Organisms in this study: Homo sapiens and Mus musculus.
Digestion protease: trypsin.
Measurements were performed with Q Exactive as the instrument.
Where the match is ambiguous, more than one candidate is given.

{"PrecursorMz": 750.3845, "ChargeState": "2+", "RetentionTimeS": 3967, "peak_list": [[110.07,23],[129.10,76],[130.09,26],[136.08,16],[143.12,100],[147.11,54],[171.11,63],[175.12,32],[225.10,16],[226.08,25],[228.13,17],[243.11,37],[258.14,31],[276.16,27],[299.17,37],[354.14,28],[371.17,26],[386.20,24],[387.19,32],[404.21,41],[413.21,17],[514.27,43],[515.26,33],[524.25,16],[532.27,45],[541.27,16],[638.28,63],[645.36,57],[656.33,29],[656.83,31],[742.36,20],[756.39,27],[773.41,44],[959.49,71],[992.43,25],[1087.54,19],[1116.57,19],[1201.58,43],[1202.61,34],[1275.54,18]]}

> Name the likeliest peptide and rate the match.
#1 AVQNQWQLQQEK, 0.99

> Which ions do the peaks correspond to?
143.12  a2
129.10  y1-H2O
959.49  y7
171.11  b2
645.36  y5
147.11  y1
532.27  y4
773.41  y6
1201.58  y9
404.21  y3
299.17  b3
243.11  int QN
387.19  y3-NH3
656.83  y10-H2O 2+ 13C
258.14  y2-H2O
656.33  y10-H2O 2+
276.16  y2
756.39  y6-NH3
130.09  y1-NH3
371.17  int QNQ
386.20  y3-H2O
413.21  b4
228.13  int VQ
524.25  b5-NH3
541.27  b5

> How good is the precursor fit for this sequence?
The m/z calculates to 750.3837, so the error is +1.1 ppm.